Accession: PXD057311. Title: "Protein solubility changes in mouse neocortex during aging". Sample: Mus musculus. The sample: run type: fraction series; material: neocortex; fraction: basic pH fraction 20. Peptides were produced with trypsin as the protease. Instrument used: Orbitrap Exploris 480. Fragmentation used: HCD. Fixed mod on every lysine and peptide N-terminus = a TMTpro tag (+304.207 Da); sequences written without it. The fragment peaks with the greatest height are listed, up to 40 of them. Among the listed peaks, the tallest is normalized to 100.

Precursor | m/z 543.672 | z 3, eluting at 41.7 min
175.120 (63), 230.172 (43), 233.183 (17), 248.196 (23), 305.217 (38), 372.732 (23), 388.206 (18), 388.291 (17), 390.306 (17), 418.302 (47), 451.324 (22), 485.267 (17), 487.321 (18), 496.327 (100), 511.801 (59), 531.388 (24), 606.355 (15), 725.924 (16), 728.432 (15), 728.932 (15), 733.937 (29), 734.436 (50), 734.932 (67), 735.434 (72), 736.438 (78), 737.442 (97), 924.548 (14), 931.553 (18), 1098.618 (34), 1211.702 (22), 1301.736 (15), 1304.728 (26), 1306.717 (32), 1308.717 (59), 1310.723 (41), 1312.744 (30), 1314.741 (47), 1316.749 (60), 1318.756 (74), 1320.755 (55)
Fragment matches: {"y1 +R": 175.120, "y5": 924.548, "y7 +SS": 1098.618, "y8 +L": 1211.702, "y8^2": 606.355, "b1 +L": 418.302, "b2 +L": 531.388, "a1": 390.306, "whole tag": 305.217}
Call: LLSSSETKR
Chance of being right: 98%
Mods: only the fixed ones; Molecular formula: C58[13C]14H127N15[15N]4O22; Explained intensity: 18%; Taxon: Mus musculus; Measured neutral mass: 1627.994 Da; Order not shown by the fragments: S5-K8